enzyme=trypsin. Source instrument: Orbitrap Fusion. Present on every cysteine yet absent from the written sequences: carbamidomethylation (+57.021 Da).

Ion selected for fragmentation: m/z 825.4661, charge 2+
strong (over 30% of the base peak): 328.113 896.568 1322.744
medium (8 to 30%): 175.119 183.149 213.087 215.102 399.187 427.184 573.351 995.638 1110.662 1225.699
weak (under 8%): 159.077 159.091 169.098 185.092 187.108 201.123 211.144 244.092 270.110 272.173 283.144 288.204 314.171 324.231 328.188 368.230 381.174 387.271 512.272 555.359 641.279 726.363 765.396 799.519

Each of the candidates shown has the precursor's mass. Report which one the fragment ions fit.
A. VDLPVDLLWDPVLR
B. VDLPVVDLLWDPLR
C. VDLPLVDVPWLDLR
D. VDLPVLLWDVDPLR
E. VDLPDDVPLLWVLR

Final answer: E, VDLPDDVPLLWVLR.

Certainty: confident, 99%
Annotated peaks:
  159.091 imm(W)
  175.119 y1
  183.149 LP-CO internal
  185.092 PD-CO internal
  187.108 a2
  211.144 LP internal
  213.087 PD internal
  215.102 b2
  288.204 y2
  324.231 PLL internal
  328.113 PDD internal
  328.188 b3
  387.271 y3
  427.184 PDDV internal
  573.351 y4
  799.519 y6
  896.568 y7
  995.638 y8
  1110.662 y9
  1225.699 y10
  1322.744 y11